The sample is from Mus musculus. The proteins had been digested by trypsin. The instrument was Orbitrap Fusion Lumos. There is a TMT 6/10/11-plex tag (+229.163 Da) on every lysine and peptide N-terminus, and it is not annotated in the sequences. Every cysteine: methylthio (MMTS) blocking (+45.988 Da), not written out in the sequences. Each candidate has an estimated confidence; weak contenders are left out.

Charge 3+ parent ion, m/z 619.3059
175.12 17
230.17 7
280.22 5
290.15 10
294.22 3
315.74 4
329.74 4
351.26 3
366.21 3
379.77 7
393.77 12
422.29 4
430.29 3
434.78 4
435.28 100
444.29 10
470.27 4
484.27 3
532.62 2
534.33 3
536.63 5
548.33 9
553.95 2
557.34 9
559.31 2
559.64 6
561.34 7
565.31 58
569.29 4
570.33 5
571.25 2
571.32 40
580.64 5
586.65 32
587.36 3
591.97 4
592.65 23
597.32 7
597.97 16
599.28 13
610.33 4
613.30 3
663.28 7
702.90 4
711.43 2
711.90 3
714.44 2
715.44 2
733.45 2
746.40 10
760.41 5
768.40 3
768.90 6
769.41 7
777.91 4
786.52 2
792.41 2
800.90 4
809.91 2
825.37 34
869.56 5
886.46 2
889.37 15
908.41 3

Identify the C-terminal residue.
The residue is arginine (R).

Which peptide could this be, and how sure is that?
KAQT(+79.97)PEPM(+15.99)EDR (confidence 0.99)

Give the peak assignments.
175.12 y1 +R | 290.15 y2 +D | 663.28 y5 +PM(+15.99)E | 889.37 y7 +PE | 294.22 b1++ +K | 329.74 b2++ +A | 786.52 b3 +Q | 393.77 b3++ | 484.27 b4++ +T(+79.97) | 597.32 b6++ +PE | 599.28 y5-CH4SO | 825.37 y7-CH4SO | 869.56 b4-H3PO4 | 435.28 b4-H3PO4++ | 548.33 b6-H3PO4++ | 792.41 b10-H3PO4++ | 586.65 p-H3PO4+++ | 597.97 p-CH4SO+++ | 613.30 p-H2O+++ | 230.17 whole tag

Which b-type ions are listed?
b1, b2, b3, b4 and b6.

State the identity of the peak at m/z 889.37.
Assignment for m/z 889.37: y7, i.e. the last 7 residues (PEPMEDR), charge 1+.